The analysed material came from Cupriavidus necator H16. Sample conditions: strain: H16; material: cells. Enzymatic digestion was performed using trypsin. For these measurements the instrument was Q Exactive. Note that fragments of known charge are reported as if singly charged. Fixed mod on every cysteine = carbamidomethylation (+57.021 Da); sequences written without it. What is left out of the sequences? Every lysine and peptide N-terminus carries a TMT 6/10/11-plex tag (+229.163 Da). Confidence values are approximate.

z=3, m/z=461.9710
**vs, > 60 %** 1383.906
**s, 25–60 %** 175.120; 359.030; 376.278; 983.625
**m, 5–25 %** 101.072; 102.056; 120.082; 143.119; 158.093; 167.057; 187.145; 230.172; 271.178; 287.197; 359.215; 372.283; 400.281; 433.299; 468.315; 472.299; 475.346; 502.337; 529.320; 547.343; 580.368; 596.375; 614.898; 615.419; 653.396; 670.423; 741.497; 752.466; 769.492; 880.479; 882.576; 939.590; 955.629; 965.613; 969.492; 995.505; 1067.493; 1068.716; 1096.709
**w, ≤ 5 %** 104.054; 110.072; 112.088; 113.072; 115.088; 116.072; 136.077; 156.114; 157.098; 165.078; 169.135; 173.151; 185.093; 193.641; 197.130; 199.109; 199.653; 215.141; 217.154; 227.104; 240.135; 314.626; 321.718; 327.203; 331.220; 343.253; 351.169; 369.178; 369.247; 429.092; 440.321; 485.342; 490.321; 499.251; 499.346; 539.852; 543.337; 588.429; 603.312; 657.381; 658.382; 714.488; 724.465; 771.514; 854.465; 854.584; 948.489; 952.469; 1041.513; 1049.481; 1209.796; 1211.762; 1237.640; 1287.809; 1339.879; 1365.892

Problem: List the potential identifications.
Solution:
1. RVQGVLTLLR (confidence 99%)

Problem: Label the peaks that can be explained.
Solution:
101.072  imm Q
112.088  imm R-NH3
158.093  y1-NH3
175.120  y1
193.641  b1²⁺
230.172  cleaved tag
271.178  y2-NH3
327.203  b4-NH3²⁺
468.315  b2-NH3
485.342  b2
502.337  y4
539.852  b8-H2O²⁺
596.375  b3-NH3
615.419  y5
653.396  b4-NH3
670.423  b4
714.488  y6
741.497  a5
752.466  b5-NH3
769.492  b5
771.514  y7
854.584  a6
882.576  b6
955.629  a7
965.613  b7-H2O
983.625  b7
1068.716  a8
1096.709  b8
1209.796  b9
1383.906  prec

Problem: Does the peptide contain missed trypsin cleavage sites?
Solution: Missed cleavage count: 1; located after R1.

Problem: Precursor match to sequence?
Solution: Against the calculated m/z of 461.9714, the error is -0.9 ppm.

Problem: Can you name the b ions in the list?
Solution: b1, b2, b4, b5, b6, b7, b8 and b9.